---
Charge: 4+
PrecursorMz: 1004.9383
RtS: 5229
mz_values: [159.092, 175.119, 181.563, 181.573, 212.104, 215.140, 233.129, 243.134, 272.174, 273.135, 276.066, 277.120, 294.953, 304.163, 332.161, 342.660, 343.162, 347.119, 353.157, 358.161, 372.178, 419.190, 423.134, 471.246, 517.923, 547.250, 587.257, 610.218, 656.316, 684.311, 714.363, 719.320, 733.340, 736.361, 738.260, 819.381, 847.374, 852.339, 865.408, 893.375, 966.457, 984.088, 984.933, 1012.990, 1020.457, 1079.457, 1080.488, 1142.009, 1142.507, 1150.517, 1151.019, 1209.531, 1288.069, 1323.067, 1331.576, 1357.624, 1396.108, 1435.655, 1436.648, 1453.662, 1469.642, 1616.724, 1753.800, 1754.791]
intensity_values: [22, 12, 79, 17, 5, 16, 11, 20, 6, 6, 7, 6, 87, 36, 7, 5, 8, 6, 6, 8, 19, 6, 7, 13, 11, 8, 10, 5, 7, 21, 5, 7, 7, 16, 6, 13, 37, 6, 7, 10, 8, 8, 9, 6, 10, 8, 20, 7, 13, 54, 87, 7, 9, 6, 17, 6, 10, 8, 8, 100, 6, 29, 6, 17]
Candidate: IEEVFDC[+57.0215]WFESGSMPYASQHYPFENTEK[+42.0106]FDER (0.99)
Modified residues: carbamidomethylation on C7 and acetylation on K28
Precursor mass error: +6.4 ppm
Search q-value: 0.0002
Species: Saccharomyces cerevisiae
Measured neutral mass: 4015.724 Da
Fragment matches: 175.119 y1; 304.163 y2; 419.190 y3; 736.361 y5; 865.408 y6; 966.457 y7; 1080.488 y8; 1209.531 y9; 1453.662 y11; 1616.724 y12; 1753.800 y13; 984.933 y15 2+; 1020.457 y16 2+; 1150.517 y18 2+; 1288.069 y21 2+; 1331.576 y22 2+; 1396.108 y23 2+; 1469.642 y24 2+; 243.134 b2; 372.178 b3; 471.246 b4; 733.340 b6; 893.375 b7; 1079.457 b8; 1435.655 y11-H2O; 1436.648 y11-NH3; 1142.009 y18-NH3 2+; 1323.067 y22-NH3 2+; 215.140 a2; 276.066 int. DC[+57.0215]; 277.120 int. FE; 332.161 int. PYA; 347.119 int. C[+57.0215]W; 353.157 int. SQH; 358.161 int. EEV; 423.134 int. FDC[+57.0215]; 547.250 int. PYASQ; 684.311 int. PYASQH; 159.092 imm W; 1142.507 y18-NH3 2+ isotope; 1151.019 y18 2+ isotope

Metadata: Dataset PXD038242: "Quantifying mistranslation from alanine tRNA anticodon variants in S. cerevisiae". The origin of the sample is Saccharomyces cerevisiae. Sample details: material: cells; medium: medium lacking leucine and uracil. The digesting enzyme was trypsin. Instrument = Orbitrap Eclipse; fragmentation = HCD.